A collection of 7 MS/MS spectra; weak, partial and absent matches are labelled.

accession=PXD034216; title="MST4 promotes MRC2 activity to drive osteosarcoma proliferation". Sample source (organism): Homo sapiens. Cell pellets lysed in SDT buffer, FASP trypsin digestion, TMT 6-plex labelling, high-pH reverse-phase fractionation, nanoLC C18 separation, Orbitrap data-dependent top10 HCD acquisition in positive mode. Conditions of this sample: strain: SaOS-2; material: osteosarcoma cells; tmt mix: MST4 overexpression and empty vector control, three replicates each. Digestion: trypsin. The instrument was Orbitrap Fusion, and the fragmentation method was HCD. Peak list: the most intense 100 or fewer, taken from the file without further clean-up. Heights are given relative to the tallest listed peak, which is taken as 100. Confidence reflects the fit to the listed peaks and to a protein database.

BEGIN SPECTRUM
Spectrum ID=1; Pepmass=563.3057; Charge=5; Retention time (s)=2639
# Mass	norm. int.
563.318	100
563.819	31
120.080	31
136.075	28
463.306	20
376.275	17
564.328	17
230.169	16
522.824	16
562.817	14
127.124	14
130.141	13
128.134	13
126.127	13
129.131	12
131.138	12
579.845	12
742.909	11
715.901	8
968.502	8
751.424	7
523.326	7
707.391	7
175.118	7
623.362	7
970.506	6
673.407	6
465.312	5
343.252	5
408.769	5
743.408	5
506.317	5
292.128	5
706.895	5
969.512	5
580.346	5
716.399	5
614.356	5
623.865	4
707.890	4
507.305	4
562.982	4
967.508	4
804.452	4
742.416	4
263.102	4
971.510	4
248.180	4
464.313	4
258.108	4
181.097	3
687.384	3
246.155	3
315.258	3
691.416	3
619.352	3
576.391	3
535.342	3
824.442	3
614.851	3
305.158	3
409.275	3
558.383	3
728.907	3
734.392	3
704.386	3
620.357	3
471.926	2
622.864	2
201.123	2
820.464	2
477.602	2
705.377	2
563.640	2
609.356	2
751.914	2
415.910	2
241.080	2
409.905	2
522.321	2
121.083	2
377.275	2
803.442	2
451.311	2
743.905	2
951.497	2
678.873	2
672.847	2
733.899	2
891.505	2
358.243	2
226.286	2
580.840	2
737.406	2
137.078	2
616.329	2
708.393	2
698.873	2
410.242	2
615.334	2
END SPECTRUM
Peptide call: unassigned

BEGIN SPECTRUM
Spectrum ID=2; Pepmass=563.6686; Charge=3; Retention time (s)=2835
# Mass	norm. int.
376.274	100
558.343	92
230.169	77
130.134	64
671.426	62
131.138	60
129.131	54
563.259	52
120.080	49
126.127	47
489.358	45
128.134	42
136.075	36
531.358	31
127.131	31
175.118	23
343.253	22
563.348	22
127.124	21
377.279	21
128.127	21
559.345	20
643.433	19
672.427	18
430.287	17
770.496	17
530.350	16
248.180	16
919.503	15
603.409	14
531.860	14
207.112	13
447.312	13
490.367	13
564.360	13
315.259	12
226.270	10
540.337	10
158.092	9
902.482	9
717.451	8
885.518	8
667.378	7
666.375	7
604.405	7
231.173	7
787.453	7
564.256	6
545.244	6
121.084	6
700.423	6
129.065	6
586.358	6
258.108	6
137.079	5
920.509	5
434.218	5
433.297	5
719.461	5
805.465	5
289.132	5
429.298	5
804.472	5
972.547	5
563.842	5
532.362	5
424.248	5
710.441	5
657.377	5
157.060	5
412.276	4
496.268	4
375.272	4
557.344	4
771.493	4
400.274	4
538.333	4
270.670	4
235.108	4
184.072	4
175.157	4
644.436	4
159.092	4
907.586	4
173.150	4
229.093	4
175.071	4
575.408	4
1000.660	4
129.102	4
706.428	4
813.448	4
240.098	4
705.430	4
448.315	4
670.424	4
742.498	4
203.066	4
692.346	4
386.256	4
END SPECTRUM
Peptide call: (tmt)-LSQLVN(deam)SNNLK(tmt)
P(correct): 99%
Backbone bonds with an ion: 9 of 10; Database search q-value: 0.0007
Ion assignments:
reporter ion: 126.127
reporter ion: 127.124
reporter ion: 127.131
reporter ion: 128.127
reporter ion: 128.134
reporter ion: 129.131
reporter ion: 130.134
reporter ion: 131.138
int(N(deam)S-CO): 175.071
int(N(deam)S): 203.066
int(NN): 229.093
cleaved tag: 230.169
cleaved tag 13C: 231.173
a1: 315.259
b1: 343.253
y1: 376.274
y1 13C: 377.279
b2-H2O: 412.276
b2: 430.287
y2: 489.358
a3: 530.350
b3-H2O: 540.337
b3: 558.343
b3 13C: 559.345
a4: 643.433
a4 13C: 644.436
b4: 671.426
b4 13C: 672.427
y4-NH3: 700.423
a5: 742.498
b5: 770.496
b5 13C: 771.493
y5-NH3: 787.453
y5: 804.472
b6: 885.518
y6-NH3: 902.482
y6: 919.503
y6 13C: 920.509
b7: 972.547

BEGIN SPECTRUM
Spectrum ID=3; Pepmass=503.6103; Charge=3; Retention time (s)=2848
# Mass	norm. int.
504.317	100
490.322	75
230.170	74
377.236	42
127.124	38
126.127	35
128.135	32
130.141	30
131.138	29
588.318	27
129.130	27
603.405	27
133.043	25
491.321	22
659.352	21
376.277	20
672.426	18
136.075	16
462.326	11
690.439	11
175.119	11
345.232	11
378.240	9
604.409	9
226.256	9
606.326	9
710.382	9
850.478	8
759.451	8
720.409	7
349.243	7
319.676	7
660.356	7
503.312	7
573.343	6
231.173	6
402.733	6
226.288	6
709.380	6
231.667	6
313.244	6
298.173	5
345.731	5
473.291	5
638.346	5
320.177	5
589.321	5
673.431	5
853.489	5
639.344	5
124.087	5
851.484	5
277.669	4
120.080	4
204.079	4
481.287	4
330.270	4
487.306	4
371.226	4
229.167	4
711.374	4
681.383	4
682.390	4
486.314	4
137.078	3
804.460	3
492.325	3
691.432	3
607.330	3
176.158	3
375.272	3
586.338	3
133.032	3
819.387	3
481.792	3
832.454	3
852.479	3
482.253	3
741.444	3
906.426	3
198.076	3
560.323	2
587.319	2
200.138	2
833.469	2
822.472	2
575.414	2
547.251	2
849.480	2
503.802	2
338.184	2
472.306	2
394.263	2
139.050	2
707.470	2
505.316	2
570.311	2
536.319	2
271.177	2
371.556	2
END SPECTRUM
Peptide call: (tmt)-FILSC(cam)ADD(-h2o)K(tmt)
P(correct): 75%
Next best: (tmt)-FILSC(cam)AD(-h2o)DK(tmt) - 15%
The doubt is over which residue is modified.
Ion assignments (best match):
imm F: 120.080
reporter ion: 126.127
reporter ion: 127.124
reporter ion: 128.135
reporter ion: 129.130
reporter ion: 130.141
reporter ion: 131.138
imm C(cam): 133.043
cleaved tag: 230.170
cleaved tag 13C: 231.173
a1: 349.243
y1: 376.277
b1: 377.236
b1 13C: 378.240
a2: 462.326
b2-H2O: 472.306
y2: 473.291
b2: 490.322
b2 13C: 491.321
b2 13C2: 492.325
y3-H2O: 570.311
a3: 575.414
y3: 588.318
y3 13C: 589.321
b3: 603.405
b3 13C: 604.409
y4: 659.352
y4 13C: 660.356
b4-H2O: 672.426
b4-H2O 13C: 673.431
b4: 690.439
y5: 819.387
a5: 822.472
b5-H2O: 832.454
b5: 850.478
b5 13C: 851.484
y6: 906.426

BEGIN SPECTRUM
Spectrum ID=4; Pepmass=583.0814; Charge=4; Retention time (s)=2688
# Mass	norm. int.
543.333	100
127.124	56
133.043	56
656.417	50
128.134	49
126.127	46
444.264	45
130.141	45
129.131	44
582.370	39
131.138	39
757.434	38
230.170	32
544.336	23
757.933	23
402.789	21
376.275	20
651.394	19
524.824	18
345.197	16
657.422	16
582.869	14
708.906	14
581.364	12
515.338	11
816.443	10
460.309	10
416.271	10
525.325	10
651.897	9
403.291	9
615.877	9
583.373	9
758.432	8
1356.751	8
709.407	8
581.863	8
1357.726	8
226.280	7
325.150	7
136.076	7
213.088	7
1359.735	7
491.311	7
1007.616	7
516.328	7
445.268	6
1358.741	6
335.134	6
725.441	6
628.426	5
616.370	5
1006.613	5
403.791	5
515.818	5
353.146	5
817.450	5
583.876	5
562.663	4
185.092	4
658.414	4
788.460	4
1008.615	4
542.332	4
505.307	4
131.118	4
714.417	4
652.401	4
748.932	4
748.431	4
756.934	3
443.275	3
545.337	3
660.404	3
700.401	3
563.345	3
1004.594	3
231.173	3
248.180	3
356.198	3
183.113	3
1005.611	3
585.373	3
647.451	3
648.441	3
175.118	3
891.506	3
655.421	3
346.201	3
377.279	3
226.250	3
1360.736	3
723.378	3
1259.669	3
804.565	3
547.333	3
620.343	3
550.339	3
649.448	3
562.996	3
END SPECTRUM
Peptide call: (tmt)-DVVIC(cam)PDAS(-h2o)LEDAK(tmt)K(tmt)
P(correct): 85%
Backbone bonds with an ion: 12 of 14; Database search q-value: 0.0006
Ion assignments:
reporter ion: 126.127
reporter ion: 127.124
reporter ion: 128.134
reporter ion: 129.131
reporter ion: 130.141
reporter ion: 131.138
imm C(cam): 133.043
int(S(-h2o)L): 183.113
int(PD-CO): 185.092
int(PD): 213.088
cleaved tag: 230.170
cleaved tag 13C: 231.173
b1: 345.197
b1 13C: 346.201
int(PDAS(-h2o)): 353.146
y1: 376.275
y1 13C: 377.279
y3++: 402.789
y3++ 13C: 403.291
y3++ 13C2: 403.791
a2: 416.271
b2: 444.264
b2 13C: 445.268
a3: 515.338
y5-H2O++: 515.818
y5++: 524.824
y5++ 13C: 525.325
b3: 543.333
b3 13C: 544.336
b3 13C2: 545.337
y6++: 581.364
y6++ 13C: 581.863
y7++: 615.877
a4: 628.426
y8++: 651.394
y8++ 13C: 651.897
y8++ 13C2: 652.401
b4: 656.417
b4 13C: 657.422
y9-NH3++: 700.401
y9++: 708.906
y9++ 13C: 709.407
y10-H2O++: 748.431
y10-H2O++ 13C: 748.932
y10++: 757.434
y10++ 13C: 757.933
y10++ 13C2: 758.432
y3: 804.565
b5: 816.443
b5 13C: 817.450

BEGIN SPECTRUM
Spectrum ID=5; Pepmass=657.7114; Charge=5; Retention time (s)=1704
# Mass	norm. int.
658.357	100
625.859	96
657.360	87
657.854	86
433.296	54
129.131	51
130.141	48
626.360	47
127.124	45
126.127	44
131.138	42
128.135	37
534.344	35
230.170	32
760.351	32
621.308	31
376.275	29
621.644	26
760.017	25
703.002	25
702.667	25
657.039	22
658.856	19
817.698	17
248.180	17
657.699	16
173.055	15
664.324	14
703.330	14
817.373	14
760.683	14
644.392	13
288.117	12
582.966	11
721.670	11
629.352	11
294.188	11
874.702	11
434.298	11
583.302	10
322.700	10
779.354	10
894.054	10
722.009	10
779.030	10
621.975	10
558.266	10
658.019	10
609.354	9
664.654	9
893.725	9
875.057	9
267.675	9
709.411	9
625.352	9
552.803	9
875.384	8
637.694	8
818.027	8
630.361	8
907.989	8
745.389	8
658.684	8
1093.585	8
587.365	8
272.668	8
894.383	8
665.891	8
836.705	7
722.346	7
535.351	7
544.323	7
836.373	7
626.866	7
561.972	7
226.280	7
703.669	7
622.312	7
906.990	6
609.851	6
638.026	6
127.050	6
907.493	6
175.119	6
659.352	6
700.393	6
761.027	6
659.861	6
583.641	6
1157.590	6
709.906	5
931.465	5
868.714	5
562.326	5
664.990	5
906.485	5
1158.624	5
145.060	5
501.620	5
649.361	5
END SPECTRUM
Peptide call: (tmt)-SALEDK(tmt)ERDEDDEDGDGDGDGATGK(tmt) isolated at M+1
P(correct): 99%
Backbone bonds with an ion: 16 of 24; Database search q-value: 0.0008
Ion assignments:
reporter ion: 126.127
reporter ion: 127.124
reporter ion: 128.135
reporter ion: 129.131
reporter ion: 130.141
reporter ion: 131.138
int(DG-CO): 145.060
int(DG): 173.055
cleaved tag: 230.170
y3++: 267.675
y4-H2O++: 294.188
y5-H2O++: 322.700
y1: 376.275
y2: 433.296
y2 13C: 434.298
b9+++: 501.620
y3: 534.344
y3 13C: 535.351
b11+++: 582.966
b11+++ 13C: 583.302
b11+++ 13C2: 583.641
y4-H2O: 587.365
b12+++: 621.308
b12+++ 13C: 621.644
b12+++ 13C2: 621.975
b12+++ 13C3: 622.312
y5-H2O: 644.392
b13+++: 664.324
b13+++ 13C: 664.654
b13+++ 13C2: 664.990
b14+++: 702.667
b14+++ 13C: 703.002
b15+++: 721.670
b15+++ 13C: 722.009
b15+++ 13C2: 722.346
b5: 745.389
b16+++: 760.017
b16+++ 13C: 760.351
b16+++ 13C2: 760.683
b17+++: 779.030
b18+++: 817.373
b19+++: 836.373
b19+++ 13C: 836.705
b20+++: 874.702
b21+++: 893.725
b21+++ 13C: 894.054
b21+++ 13C2: 894.383
b12++: 931.465

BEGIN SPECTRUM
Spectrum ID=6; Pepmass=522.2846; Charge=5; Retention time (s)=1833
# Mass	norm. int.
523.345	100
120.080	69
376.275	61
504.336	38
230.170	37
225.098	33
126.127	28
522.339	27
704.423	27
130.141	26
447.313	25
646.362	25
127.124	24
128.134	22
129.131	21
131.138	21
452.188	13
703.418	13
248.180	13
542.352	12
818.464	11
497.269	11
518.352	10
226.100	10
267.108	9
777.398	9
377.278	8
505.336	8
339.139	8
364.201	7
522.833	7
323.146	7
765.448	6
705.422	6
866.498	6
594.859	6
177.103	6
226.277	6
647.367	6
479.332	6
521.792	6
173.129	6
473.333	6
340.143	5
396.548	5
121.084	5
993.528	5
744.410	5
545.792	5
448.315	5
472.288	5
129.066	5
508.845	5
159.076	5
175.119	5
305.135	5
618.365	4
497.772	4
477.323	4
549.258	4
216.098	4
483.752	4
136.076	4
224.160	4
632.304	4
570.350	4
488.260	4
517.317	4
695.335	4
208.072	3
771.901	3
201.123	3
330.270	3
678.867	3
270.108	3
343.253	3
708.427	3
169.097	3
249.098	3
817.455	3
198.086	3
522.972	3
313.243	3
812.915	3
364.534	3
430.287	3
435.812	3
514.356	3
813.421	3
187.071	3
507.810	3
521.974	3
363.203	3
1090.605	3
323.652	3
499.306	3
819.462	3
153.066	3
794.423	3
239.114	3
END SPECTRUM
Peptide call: GQHEPSK(tmt)PPPAGETVTGGFGAK(tmt)
P(correct): 99%
Backbone bonds with an ion: 11 of 21; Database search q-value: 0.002
Ion assignments:
imm F: 120.080
imm F 13C: 121.084
reporter ion: 126.127
reporter ion: 127.124
reporter ion: 128.134
int(AG): 129.066
reporter ion: 129.131
reporter ion: 130.141
reporter ion: 131.138
int(TG): 159.076
int(PA): 169.097
int(TV-CO): 173.129
int(GE): 187.071
int(TGG-H2O): 198.086
int(TV): 201.123
int(TGG): 216.098
y2++: 224.160
cleaved tag: 230.170
int(HE-CO): 239.114
int(HE-H2O): 249.098
int(HE): 267.108
b3-H2O: 305.135
b3: 323.146
int(PPPA): 363.203
b8+++: 364.201
b8+++ 13C: 364.534
y1: 376.275
y1 13C: 377.278
b9+++: 396.548
y2-NH3: 430.287
y2: 447.313
y2 13C: 448.315
b4: 452.188
b7-H2O++: 488.260
b7++: 497.269
b7++ 13C: 497.772
y3: 504.336
y3 13C: 505.336
int(PSK(tmt)): 542.352
b8++: 545.792
y5: 708.427
y6: 765.448
b14-H2O++: 812.915
b14-H2O++ 13C: 813.421
y7: 866.498
b7: 993.528

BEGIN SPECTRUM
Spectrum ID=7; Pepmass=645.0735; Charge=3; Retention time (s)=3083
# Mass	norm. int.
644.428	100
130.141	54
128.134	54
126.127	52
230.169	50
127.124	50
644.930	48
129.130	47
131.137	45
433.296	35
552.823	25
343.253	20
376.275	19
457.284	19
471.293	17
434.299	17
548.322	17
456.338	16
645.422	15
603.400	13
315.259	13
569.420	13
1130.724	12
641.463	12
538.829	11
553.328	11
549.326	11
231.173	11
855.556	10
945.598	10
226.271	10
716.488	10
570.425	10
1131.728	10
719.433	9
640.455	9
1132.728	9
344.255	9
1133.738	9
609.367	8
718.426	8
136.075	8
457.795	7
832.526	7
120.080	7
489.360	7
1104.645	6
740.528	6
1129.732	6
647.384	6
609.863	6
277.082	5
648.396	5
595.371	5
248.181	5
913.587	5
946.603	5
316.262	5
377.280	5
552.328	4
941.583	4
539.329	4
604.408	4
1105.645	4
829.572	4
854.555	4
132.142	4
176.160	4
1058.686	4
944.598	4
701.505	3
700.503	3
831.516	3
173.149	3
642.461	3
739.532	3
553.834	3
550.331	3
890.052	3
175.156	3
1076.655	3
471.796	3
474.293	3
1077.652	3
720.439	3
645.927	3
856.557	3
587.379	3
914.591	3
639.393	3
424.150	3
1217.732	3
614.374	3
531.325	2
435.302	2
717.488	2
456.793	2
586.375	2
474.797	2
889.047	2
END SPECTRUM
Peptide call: (tmt)-K(tmt)S(-h2o)DGIYIINLK(tmt)
P(correct): 60%
Next best: (tmt)-K(tmt)SD(-h2o)GIYIINLK(tmt) - 25%
The doubt is over which residue is modified.
Ion assignments (best match):
reporter ion: 126.127
reporter ion: 127.124
reporter ion: 128.134
reporter ion: 129.130
reporter ion: 130.141
reporter ion: 131.137
reporter ion 13C: 132.142
imm Y: 136.075
cleaved tag: 230.169
cleaved tag 13C: 231.173
y1: 376.275
y1 13C: 377.280
b5++: 471.293
b5++ 13C: 471.796
y2: 489.360
b6++: 552.823
b6++ 13C: 553.328
b6++ 13C2: 553.834
y3-NH3: 586.375
y3: 603.400
y3 13C: 604.408
b7++: 609.367
y9++: 639.393
y4: 716.488
y4 13C: 717.488
y5: 829.572
a5: 913.587
a5 13C: 914.591
b5: 941.583
a6: 1076.655
a6 13C: 1077.652
b6: 1104.645
b6 13C: 1105.645
b7: 1217.732